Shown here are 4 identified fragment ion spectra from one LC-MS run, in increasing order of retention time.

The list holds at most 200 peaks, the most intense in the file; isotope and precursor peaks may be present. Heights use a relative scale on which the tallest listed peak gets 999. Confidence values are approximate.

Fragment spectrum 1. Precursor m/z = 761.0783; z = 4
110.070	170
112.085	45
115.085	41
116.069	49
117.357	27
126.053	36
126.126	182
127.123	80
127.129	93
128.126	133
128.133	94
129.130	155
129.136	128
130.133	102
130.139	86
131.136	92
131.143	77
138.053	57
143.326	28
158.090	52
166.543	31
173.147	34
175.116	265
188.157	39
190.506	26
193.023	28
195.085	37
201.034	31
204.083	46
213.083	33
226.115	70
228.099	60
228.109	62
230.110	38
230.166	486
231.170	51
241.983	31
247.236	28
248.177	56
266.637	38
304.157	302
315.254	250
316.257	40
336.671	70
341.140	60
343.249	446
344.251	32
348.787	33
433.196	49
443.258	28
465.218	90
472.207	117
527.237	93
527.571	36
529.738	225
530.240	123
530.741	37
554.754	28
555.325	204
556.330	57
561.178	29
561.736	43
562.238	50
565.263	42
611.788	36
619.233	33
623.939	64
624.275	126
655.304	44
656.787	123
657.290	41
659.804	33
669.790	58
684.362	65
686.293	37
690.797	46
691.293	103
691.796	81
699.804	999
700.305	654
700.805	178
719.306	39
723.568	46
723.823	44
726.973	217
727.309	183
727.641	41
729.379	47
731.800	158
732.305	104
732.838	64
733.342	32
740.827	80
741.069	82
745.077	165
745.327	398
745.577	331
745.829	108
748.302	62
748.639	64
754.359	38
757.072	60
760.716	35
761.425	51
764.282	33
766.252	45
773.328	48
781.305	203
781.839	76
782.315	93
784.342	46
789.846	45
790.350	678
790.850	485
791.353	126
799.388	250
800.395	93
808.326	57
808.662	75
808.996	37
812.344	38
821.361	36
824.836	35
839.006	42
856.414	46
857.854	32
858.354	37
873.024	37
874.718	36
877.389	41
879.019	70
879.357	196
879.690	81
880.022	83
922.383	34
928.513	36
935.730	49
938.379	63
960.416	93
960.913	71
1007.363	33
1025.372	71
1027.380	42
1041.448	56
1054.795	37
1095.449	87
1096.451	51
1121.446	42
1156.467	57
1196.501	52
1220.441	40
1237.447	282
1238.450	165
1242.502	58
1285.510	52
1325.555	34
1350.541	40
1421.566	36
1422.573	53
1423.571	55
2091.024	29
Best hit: [+229.1629]-IPDEN[+0.9840]GHDRAEDPQDEQERM[+15.9949]EER
P(correct): 99%
Fragment assignments: H immonium (110.070); R-NH3 immonium (112.085); reporter (126.126); reporter (127.123); reporter (127.129); reporter (128.126); reporter (128.133); reporter (129.130); reporter (129.136); reporter (130.133); reporter (130.139); reporter (131.136); reporter (131.143); y1-NH3+ (158.090); y1+ (175.116); tag ion (230.166); tag ion isotope (231.170); y2+ (304.157); a1+ (315.254); a1+ isotope (316.257); DPQ internal (341.140); b1+ (343.249); b1+ isotope (344.251); y3+ (433.196); DRAE internal (472.207); b12+++ (527.237); b12+++ isotope (527.571); y8-CH4SO++ (529.738); y8-CH4SO++ isotope (530.240); y8-CH4SO++ 2nd isotope (530.741); b8++ (554.754); b3+ (555.325); b3+ isotope (556.330); y8++ (561.736); y8++ isotope (562.238); b10-NH3++ (659.804); b4+ (684.362); y11-CH4SO++ (699.804); y11-CH4SO++ isotope (700.305); y11-CH4SO++ 2nd isotope (700.805); y5-NH3+ (719.306); y11++ (731.800); y11++ isotope (732.305); b11++ (732.838); b11++ isotope (733.342); precursor-CH4SO++++ (745.077); precursor-CH4SO++++ isotope (745.327); precursor-CH4SO++++ 2nd isotope (745.577); precursor-CH4SO++++ 3rd isotope (745.829); y18+++ (748.302); y18+++ isotope (748.639); b12-NH3++ (781.839); b12++ (790.350); b12++ isotope (790.850); b12++ 2nd isotope (791.353); b5+ (799.388); b5+ isotope (800.395); b19+++ (821.361); b6+ (856.414); b15++ (960.416); b15++ isotope (960.913)

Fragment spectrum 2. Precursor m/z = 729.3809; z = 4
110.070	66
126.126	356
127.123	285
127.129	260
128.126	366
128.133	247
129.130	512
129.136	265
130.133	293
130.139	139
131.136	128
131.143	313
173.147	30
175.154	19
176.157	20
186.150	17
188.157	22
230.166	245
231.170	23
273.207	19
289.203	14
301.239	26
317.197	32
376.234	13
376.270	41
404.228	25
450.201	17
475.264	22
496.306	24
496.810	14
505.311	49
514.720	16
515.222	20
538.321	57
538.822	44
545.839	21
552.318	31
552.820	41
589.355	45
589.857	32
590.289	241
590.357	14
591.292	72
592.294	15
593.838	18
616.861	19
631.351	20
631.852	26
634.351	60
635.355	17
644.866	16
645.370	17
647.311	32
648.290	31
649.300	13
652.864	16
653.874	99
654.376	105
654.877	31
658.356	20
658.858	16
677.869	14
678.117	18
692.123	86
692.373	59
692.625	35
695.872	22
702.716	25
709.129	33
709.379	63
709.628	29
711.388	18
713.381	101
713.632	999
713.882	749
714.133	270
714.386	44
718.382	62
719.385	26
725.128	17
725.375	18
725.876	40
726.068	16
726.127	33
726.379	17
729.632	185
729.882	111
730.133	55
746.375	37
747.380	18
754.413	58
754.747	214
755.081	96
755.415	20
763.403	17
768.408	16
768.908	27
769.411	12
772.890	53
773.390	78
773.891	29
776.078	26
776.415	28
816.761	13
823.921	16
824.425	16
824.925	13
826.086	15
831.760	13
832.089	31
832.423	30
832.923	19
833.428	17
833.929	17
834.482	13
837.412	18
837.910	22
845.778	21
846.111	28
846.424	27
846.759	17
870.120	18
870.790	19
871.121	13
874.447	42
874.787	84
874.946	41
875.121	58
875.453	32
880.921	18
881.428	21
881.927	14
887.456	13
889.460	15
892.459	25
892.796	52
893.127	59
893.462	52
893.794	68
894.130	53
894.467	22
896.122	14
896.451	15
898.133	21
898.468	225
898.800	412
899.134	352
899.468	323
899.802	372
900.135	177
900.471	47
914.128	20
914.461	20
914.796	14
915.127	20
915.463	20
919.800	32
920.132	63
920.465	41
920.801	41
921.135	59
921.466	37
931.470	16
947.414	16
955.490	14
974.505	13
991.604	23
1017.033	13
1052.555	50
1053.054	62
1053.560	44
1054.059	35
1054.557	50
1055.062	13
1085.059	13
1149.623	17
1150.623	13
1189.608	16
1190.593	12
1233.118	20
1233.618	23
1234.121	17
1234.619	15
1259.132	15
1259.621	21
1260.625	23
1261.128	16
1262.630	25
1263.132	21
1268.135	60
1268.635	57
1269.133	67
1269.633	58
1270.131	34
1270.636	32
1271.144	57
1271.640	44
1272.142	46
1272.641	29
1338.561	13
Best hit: [+229.1629]-SSAN[+0.9840]GVK[+229.1629]M[+15.9949]ENDESVK[+229.1629]EEK[+229.1629]
P(correct): 90%
Fragment assignments: reporter (126.126); reporter (127.123); reporter (127.129); reporter (128.126); reporter (128.133); reporter (129.130); reporter (129.136); reporter (130.133); reporter (130.139); reporter (131.136); reporter (131.143); tag ion (230.166); tag ion isotope (231.170); a1+ (289.203); b1+ (317.197); a2+ (376.234); y1+ (376.270); b2+ (404.228); b3+ (475.264); y4++ (496.306); y4++ isotope (496.810); y2+ (505.311); y5++ (545.839); b7++ (552.318); b7++ isotope (552.820); y6++ (589.355); y6++ isotope (589.857); b4+ (590.289); y6++ 2nd isotope (590.357); b4+ isotope (591.292); b4+ 2nd isotope (592.294); y3+ (634.351); y3+ isotope (635.355); y7-H2O++ (644.866); y7-H2O++ isotope (645.370); b5+ (647.311); y7++ (653.874); y7++ isotope (654.376); y7++ 2nd isotope (654.877); y8++ (711.388); precursor-CH4SO++++ (713.381); a6+ (718.382); a6+ isotope (719.385); precursor-NH3++++ (725.128); precursor-NH3++++ isotope (725.375); b6+ (746.375); b6+ isotope (747.380); y9++ (768.408); y9++ isotope (768.908); y9++ 2nd isotope (769.411); y10-H2O++ (823.921); y10-H2O++ isotope (824.425); y10-H2O++ 2nd isotope (824.925); y4+ (991.604)

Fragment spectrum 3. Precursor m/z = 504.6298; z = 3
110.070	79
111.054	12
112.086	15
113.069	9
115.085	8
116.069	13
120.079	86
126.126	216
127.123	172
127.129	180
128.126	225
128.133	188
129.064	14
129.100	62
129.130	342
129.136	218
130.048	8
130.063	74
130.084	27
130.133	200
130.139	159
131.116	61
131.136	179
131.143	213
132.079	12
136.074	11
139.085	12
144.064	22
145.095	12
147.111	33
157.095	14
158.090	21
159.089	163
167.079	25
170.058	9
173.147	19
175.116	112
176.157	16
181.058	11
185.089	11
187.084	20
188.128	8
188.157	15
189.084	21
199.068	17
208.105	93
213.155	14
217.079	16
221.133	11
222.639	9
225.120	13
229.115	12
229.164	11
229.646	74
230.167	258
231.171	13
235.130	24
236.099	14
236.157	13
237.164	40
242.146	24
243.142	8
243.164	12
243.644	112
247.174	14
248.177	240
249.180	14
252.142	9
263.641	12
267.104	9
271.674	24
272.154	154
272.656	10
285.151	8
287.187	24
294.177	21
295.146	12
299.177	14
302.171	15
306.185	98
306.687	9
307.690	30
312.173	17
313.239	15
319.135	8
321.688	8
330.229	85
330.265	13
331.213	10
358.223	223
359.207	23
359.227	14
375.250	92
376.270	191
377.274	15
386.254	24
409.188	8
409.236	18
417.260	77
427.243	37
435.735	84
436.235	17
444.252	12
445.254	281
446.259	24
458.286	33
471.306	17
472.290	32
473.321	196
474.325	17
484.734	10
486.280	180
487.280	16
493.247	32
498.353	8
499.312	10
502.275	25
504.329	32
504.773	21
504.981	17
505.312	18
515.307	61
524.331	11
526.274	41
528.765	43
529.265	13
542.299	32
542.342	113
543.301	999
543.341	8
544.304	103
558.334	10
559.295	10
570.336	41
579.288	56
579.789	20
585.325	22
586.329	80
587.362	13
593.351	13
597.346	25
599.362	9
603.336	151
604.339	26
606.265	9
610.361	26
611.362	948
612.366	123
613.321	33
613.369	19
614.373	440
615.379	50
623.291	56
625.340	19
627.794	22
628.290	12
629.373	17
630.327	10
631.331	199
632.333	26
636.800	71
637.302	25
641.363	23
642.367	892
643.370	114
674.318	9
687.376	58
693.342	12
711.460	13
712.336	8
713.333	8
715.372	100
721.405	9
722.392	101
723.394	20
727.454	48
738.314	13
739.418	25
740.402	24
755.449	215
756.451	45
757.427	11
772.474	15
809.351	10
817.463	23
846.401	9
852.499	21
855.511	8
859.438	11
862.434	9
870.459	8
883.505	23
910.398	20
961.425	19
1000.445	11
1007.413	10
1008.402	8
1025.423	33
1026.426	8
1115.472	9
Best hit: [+229.1629]-QQGVLQSS[-18.0106]PK[+229.1629]
P(correct): 85%
Not ruled out: none of these (prob. 15%)
Fragment assignments: reporter (126.126); reporter (127.123); reporter (127.129); reporter (128.126); reporter (128.133); GV-CO internal (129.100); reporter (129.130); reporter (129.136); reporter (130.133); reporter (130.139); reporter (131.136); reporter (131.143); S[-18.0106]P-CO internal (139.085); GV internal (157.095); S[-18.0106]P internal (167.079); VL internal (213.155); tag ion (230.167); tag ion isotope (231.171); y2++ (237.164); LQ internal (242.146); y3++ (271.674); QGV internal (285.151); y4-H2O++ (306.185); y4-H2O++ isotope (306.687); a1+ (330.229); b1+ (358.223); b1+ isotope (359.227); y1+ (376.270); y1+ isotope (377.274); y6-NH3++ (427.243); a2+ (458.286); y2+ (473.321); y2+ isotope (474.325); b2+ (486.280); b2+ isotope (487.280); a3+ (515.307); y3-H2O+ (524.331); b3-NH3+ (526.274); y3+ (542.342); b3+ (543.301); y3+ isotope (543.341); b3+ isotope (544.304); y4-H2O+ (611.362); y4-H2O+ isotope (612.366); y4-H2O+ 2nd isotope (613.369); a4+ (614.373); a4+ isotope (615.379); b4-NH3+ (625.340); y4+ (629.373); b4+ (642.367); b4+ isotope (643.370); a5+ (727.454); y5-H2O+ (739.418); y5-NH3+ (740.402); b5+ (755.449); b5+ isotope (756.451); y5+ (757.427); y6-H2O+ (852.499); a6+ (855.511); b6+ (883.505)

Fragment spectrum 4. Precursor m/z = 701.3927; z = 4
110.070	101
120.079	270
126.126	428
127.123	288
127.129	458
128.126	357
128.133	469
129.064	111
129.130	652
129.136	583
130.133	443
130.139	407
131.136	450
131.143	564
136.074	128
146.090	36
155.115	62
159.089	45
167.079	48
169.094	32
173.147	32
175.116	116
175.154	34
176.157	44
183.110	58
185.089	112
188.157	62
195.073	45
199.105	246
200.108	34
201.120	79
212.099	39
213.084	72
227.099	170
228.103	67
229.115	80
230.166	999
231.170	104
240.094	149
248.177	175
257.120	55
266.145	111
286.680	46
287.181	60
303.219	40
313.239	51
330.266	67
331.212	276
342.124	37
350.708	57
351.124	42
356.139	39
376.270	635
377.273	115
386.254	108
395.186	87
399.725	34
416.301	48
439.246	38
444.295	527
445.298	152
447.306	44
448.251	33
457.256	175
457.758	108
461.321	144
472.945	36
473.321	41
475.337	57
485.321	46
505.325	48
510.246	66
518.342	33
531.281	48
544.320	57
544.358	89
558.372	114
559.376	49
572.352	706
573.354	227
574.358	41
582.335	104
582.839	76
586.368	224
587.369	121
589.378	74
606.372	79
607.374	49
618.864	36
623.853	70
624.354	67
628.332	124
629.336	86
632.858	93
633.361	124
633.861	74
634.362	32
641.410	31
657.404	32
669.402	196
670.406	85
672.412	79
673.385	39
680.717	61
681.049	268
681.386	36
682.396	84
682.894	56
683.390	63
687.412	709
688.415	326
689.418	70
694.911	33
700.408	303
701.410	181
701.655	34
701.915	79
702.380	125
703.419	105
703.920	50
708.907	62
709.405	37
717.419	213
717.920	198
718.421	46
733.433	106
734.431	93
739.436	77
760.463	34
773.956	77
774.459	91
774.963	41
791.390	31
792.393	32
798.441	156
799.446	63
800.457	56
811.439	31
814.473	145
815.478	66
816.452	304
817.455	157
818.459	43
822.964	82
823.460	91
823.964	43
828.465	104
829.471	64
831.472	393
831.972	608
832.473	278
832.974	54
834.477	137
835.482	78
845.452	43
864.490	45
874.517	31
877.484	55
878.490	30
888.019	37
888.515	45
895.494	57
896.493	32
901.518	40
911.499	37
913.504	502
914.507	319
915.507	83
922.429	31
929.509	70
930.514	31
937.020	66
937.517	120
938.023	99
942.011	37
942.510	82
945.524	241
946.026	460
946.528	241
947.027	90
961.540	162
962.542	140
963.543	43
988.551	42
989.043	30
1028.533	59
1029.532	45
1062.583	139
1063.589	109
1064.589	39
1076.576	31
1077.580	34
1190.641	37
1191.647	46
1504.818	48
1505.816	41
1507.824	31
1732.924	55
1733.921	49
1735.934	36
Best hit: [+229.1629]-TLQQQTFK[+229.1629]IDIDPEET[-18.0106]VK[+229.1629]
P(correct): 85%
Not ruled out: none of these (prob. 15%)
Fragment assignments: F immonium (120.079); reporter (126.126); reporter (127.123); reporter (127.129); reporter (128.126); reporter (128.133); reporter (129.130); reporter (129.136); reporter (130.133); reporter (130.139); reporter (131.136); reporter (131.143); T[-18.0106]V-CO internal (155.115); T[-18.0106]V internal (183.110); DP-CO internal (185.089); PE-CO internal (199.105); PE-CO internal isotope (200.108); ID-CO internal (201.120); DP internal (213.084); PE internal (227.099); PE internal isotope (228.103); ID internal (229.115); tag ion (230.166); tag ion isotope (231.170); QQ internal (257.120); a1+ (303.219); b1+ (331.212); DPE internal (342.124); PEE internal (356.139); y1+ (376.270); y1+ isotope (377.273); y5-H2O++ (399.725); a2+ (416.301); b2+ (444.295); b2+ isotope (445.298); y6-H2O++ (448.251); y6++ (457.256); y6++ isotope (457.758); y2+ (475.337); FK[+229.1629] internal (505.325); a3+ (544.358); y3+ (558.372); y3+ isotope (559.376); b3+ (572.352); b3+ isotope (573.354); b3+ 2nd isotope (574.358); K[+229.1629]ID internal (586.368); K[+229.1629]ID internal isotope (587.369); TFK[+229.1629] internal (606.372); TFK[+229.1629] internal isotope (607.374); y4-H2O+ (669.402); y4-H2O+ isotope (670.406); b4-H2O+ (682.396); y4+ (687.412); y4+ isotope (688.415); y4+ 2nd isotope (689.418); b8-NH3++ (708.907); b8-NH3++ isotope (709.405); b8++ (717.419); b8++ isotope (717.920); b8++ 2nd isotope (718.421); FK[+229.1629]ID internal (733.433); QTFK[+229.1629] internal (734.431); b9++ (773.956); b9++ isotope (774.459); b9++ 2nd isotope (774.963); y5-H2O+ (798.441); y5-H2O+ isotope (799.446); b5-NH3+ (811.439); y5+ (816.452); y5+ isotope (817.455); y5+ 2nd isotope (818.459); b10-NH3++ (822.964); b10-NH3++ isotope (823.460); b10-NH3++ 2nd isotope (823.964); b5+ (828.465); b5+ isotope (829.471); b10++ (831.472); b10++ isotope (831.972); b10++ 2nd isotope (832.473); b10++ 3rd isotope (832.974); b11++ (888.019); b11++ isotope (888.515); y6-H2O+ (895.494); y6-H2O+ isotope (896.493); a6+ (901.518); b6-H2O+ (911.499); y6+ (913.504); y6+ isotope (914.507); y6+ 2nd isotope (915.507); b6+ (929.509); b6+ isotope (930.514); b12-NH3++ (937.020); y12++ (937.517); y12++ isotope (938.023); b12++ (945.524); b12++ isotope (946.026); b12++ 2nd isotope (946.528); b12++ 3rd isotope (947.027); y7+ (1028.533); y7+ isotope (1029.532); b7+ (1076.576); b7+ isotope (1077.580)

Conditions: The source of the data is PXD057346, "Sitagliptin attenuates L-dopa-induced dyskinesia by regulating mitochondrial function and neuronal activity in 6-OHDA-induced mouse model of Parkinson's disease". The sample was prepared from Mus musculus. Experimental condition: run type: fraction series; material: striatum; mixed conditions: vehicle + L-dopa and sitagliptin + L-dopa; fraction: fraction 01. The enzyme used for digestion was trypsin. Spectra were recorded on Orbitrap Exploris 240 using HCD fragmentation.